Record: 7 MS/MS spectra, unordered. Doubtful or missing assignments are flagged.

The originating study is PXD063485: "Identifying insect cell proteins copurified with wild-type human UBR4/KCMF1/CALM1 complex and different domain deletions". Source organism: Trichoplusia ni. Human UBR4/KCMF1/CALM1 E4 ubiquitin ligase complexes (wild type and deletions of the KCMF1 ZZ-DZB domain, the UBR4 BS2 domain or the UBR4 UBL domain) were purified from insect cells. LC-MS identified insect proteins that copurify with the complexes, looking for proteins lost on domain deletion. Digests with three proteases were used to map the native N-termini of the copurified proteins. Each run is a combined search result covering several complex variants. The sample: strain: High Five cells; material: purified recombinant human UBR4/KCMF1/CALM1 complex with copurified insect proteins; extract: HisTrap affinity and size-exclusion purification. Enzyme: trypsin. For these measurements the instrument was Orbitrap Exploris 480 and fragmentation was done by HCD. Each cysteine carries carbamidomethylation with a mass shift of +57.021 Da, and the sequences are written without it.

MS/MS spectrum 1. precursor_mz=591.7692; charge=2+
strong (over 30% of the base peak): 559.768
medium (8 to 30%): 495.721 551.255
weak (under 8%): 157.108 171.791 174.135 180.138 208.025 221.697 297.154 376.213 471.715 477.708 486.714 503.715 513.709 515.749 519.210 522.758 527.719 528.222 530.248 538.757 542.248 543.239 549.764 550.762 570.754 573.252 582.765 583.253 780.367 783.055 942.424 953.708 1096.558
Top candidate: unassigned

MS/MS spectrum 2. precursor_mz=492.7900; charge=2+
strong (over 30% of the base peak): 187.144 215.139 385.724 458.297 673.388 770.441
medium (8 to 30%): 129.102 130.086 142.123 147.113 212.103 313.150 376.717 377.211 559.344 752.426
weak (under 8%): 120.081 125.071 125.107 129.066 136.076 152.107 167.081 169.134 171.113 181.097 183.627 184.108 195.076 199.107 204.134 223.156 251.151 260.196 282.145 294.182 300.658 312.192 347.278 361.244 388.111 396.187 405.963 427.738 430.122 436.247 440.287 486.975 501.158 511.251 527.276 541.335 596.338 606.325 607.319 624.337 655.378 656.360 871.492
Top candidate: ITPNTPTLK
Est. probability: 0.98
PTMs: none
Cleavages seen: 8 of 8
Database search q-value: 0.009
Ions assigned:
y1-H2O+	129.102
y1-NH3+	130.086
y1+	147.113
int TP-CO	171.113
int TP-H2O	181.097
int PN-CO	184.108
a2+	187.144
int TP	199.107
int PN	212.103
b2+	215.139
y2+	260.196
b3-H2O+	294.182
b3+	312.192
int TPN	313.150
y3+	361.244
y7-H2O++	376.717
y7-NH3++	377.211
y7++	385.724
y8-NH3++	427.738
y8++	436.247
y4-H2O+	440.287
y4+	458.297
int PNTPT	511.251
y5-H2O+	541.335
y5+	559.344
a6+	596.338
b6-H2O+	606.325
b6+	624.337
y6-H2O+	655.378
y6-NH3+	656.360
y6+	673.388
y7-H2O+	752.426
y7+	770.441
y8+	871.492

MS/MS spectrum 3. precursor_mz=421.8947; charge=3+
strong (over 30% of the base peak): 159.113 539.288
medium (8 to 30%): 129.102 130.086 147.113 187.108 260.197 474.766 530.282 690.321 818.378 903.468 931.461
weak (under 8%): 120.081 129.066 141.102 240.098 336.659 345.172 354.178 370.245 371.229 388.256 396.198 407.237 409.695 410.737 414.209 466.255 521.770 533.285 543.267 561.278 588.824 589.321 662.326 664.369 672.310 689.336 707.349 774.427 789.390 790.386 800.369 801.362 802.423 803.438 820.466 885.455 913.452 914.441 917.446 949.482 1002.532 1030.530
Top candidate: SVEQRFEQLK
Est. probability: 0.99
PTMs: none
Cleavages seen: 8 of 9
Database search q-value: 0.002
Ions assigned:
imm(F)	120.081
y1-H2O+	129.102
y1-NH3+	130.086
y1+	147.113
a2+	159.113
b2+	187.108
y2+	260.197
y3-H2O+	370.245
y3-NH3+	371.229
y3+	388.256
int EQR-H2O	396.198
y6++	410.737
int EQR	414.209
y7-NH3++	466.255
y7++	474.766
y8-H2O++	530.282
y8++	539.288
int EQRF	561.278
y9++	588.824
y9++ iso1	589.321
y5+	664.369
y6-NH3+	803.438
y6+	820.466

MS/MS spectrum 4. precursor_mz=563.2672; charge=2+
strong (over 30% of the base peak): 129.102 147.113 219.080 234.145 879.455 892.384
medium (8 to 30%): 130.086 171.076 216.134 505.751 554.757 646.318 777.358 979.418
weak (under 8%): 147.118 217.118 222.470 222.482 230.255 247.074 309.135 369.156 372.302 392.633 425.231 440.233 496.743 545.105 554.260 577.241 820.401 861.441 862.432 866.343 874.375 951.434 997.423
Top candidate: DMSSRLSDSK
Est. probability: 0.85
PTMs: none
Cleavages seen: 6 of 9
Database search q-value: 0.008
Ions assigned:
y1-H2O+	129.102
y1-NH3+	130.086
y1+	147.113
y2-H2O+	216.134
y2-NH3+	217.118
a2+	219.080
y2+	234.145
b2+	247.074
y8++	440.233
y9-H2O++	496.743
y9++	505.751
prec-H2O++	554.260
prec-NH3++	554.757
b5+	577.241
b7+	777.358
y8-H2O+	861.441
y8-NH3+	862.432
b8-H2O+	874.375
y8+	879.455
b8+	892.384
b9+	979.418

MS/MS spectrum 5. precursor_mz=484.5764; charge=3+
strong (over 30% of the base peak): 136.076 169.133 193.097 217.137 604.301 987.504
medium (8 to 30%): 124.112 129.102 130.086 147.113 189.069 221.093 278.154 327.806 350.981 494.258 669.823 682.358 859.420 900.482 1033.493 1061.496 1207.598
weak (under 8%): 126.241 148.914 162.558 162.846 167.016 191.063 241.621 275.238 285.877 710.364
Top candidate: LMGYSTFRAFMK
Est. probability: 0.98
PTMs: none
Cleavages seen: 6 of 11
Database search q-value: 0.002
Ions assigned:
y1-H2O+	129.102
y1-NH3+	130.086
imm(Y)	136.076
y1+	147.113
int MG	189.069
int GY-CO	193.097
a2+	217.137
int GY	221.093
y2+	278.154
y8++	494.258
y10++	604.301
y11++	669.823
y7+	900.482
y8+	987.504
y10+	1207.598

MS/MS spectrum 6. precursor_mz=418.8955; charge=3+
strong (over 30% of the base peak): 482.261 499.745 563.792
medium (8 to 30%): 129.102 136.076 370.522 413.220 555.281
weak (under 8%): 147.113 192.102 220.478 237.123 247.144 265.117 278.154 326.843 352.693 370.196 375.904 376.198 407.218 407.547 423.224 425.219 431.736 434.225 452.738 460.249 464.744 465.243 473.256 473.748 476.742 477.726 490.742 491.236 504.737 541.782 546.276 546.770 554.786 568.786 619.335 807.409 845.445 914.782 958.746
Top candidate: KYTSRGQRMK
Est. probability: 0.95
PTMs: none
Cleavages seen: 6 of 9
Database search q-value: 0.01
Ions assigned:
y1-H2O+	129.102
imm(Y)	136.076
y1+	147.113
int YT-CO	237.123
int YT	265.117
y2+	278.154
y9+++	376.198
prec-NH3+++	413.220
y7-NH3++	423.224
y7++	431.736
y8-H2O++	473.256
y8-NH3++	473.748
y8++	482.261
b9-NH3++	546.276
b9++	554.786
y9-NH3++	555.281
y9++	563.792
y5+	619.335
y7-NH3+	845.445

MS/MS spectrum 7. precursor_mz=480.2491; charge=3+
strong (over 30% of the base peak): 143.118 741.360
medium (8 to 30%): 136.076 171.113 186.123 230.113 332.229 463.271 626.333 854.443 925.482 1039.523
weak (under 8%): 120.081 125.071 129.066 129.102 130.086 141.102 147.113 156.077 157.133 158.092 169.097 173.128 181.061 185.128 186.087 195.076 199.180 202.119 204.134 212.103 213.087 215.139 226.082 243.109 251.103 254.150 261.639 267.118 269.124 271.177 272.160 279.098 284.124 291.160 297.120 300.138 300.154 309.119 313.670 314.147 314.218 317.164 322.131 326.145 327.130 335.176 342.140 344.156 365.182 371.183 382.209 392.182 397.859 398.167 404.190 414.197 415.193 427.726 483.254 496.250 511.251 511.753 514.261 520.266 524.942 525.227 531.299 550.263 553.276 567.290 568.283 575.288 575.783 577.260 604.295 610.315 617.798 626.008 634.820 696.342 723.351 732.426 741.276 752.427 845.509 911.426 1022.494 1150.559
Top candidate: no reliable match